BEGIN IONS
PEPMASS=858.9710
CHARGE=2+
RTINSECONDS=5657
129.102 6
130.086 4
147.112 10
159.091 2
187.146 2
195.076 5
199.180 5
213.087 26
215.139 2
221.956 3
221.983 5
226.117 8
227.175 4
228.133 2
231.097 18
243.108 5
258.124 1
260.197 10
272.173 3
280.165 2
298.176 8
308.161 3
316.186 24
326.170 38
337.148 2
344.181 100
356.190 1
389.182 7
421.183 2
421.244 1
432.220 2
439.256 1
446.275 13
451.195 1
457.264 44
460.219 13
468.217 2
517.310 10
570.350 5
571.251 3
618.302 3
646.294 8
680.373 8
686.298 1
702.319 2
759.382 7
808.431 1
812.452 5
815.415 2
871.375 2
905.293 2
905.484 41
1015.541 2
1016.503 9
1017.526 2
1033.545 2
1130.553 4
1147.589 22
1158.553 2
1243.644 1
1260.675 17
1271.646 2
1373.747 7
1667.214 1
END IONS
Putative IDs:
- [+42.0106]-STLLINQPQYAWLK 99%
PTMs: acetylation on the N-terminus
Calculated monoisotopic mass: 1715.9247 Da
Mass error: +1.6 ppm
Share of listed intensity explained: 90%
Protein's organism: Homo sapiens
Measured neutral mass: 1715.927 Da
Assigned peaks:
y1	147.112
y2	260.197
y3	446.275
y4	517.310
y5	680.373
y6	808.431
y7	905.484
y8	1033.545
y9	1147.589
y10	1260.675
y11	1373.747
b2	231.097
b3	344.181
b4	457.264
b5	570.350
b7	812.452
b11	1271.646
y1-18	129.102
y1-17	130.086
y8-17	1016.503
y9-17	1130.553
y10-17	1243.644
b2-18	213.087
b3-18	326.170
b4-18	439.256
a3	316.186
int. TL-28	187.146
int. LL-28	199.180
int. TL	215.139
int. QP	226.117
int. LL	227.175
int. IN	228.133
int. NQ	243.108
int. AW	258.124
int. INQ	356.190
int. PQY	389.182
int. YAW	421.183
int. PQYA	460.219
int. NQPQ	468.217
int. PQYAW	646.294
int. PQYAWL	759.382
Imm-W	159.091

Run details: Sample source (organism): Homo sapiens. Recorded for this sample: material: liver tissue; method: LC-MS/MS, Q Exactive HF. How were the ions fragmented? By HCD.